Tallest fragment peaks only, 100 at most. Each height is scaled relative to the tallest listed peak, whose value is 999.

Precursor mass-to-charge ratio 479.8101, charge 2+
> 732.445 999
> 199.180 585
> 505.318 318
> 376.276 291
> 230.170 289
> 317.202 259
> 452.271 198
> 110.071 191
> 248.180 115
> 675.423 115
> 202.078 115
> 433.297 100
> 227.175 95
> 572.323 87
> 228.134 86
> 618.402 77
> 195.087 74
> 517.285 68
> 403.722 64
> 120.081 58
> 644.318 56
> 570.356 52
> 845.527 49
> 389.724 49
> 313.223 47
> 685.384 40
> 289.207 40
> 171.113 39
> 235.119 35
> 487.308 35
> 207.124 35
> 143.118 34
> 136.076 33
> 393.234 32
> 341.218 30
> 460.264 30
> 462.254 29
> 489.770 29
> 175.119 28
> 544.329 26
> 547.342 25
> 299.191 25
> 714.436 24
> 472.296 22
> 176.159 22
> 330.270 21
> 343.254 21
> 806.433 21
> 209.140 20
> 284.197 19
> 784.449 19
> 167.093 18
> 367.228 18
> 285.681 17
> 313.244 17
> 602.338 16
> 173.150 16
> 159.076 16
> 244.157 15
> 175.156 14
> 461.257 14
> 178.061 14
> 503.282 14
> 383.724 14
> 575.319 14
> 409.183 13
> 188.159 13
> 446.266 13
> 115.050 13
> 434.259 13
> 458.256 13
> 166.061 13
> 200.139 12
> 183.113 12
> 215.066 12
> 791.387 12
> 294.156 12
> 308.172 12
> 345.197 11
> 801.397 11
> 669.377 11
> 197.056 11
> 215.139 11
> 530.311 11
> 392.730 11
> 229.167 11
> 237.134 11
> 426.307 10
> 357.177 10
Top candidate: IIGGLEK(+229.16) (0.99)
Modified residues: a TMT 6/10/11-plex tag on K7 | Monoisotopic mass: 957.6062 Da | Matched intensity: 56% | Bond coverage: 6 of 6 | Residues the ladder does not order: none
Assigned peaks:
732.445: y5+
199.180: a2+
505.318: y2+
376.276: y1+
230.170: tag ion
675.423: y4+
227.175: b2+
228.134: int. IGG
618.402: y3+
845.527: y6+
313.223: a4+
171.113: int. IG
487.308: y2-H2O+
143.118: int. IG-CO
341.218: b4+
714.436: y5-H2O+
284.197: b3+
115.050: int. GG
357.177: int. GGLE

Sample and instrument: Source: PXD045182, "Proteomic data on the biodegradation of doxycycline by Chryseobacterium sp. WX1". Source organism: Chryseobacterium sp. P567. Experimental condition: strain: WX1; material: cells; time: 24 h; medium: doxycycline degradation medium. The sample was digested using trypsin. Instrument used: Orbitrap Exploris 480. Fragmentation used: HCD.